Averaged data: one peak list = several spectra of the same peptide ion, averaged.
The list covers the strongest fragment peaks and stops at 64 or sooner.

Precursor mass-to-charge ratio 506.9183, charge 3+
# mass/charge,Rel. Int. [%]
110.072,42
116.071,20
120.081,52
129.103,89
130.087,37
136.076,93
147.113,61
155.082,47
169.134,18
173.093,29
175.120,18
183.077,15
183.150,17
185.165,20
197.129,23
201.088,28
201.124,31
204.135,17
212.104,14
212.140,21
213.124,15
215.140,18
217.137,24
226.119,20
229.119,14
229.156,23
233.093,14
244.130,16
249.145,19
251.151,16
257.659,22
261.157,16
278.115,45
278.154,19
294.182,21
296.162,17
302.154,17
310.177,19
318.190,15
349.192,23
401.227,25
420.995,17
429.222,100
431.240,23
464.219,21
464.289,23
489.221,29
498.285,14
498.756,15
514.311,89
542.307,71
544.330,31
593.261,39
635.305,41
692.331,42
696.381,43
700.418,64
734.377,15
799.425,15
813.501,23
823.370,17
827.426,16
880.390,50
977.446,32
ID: GRSQLPGMVEDAMK
Estimated confidence: confident
Also possible: -
Molecular formula: C62H107N19O21S2; Calculated monoisotopic mass: 1517.7330 Da; Matched intensity: 41%; Backbone bonds with an ion: 10 of 13; Protein: S-(hydroxymethyl)glutathione dehydrogenase (frmA, P25437); Protein positions: 319-332; Taxon: Escherichia coli
Fragment assignments:
mz,ion
147.113,y1
278.154,y2
349.192,y3
464.219,y4
593.261,y5
692.331,y6
823.370,y7
880.390,y8
977.446,y9
429.222,b4
542.307,b5
696.381,b7
827.426,b8
129.103,y1-H2O
130.087,y1-NH3
401.227,a4
514.311,a5
799.425,a8

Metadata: Sampled organism(s): Escherichia coli. The data were collected using HCD fragmentation.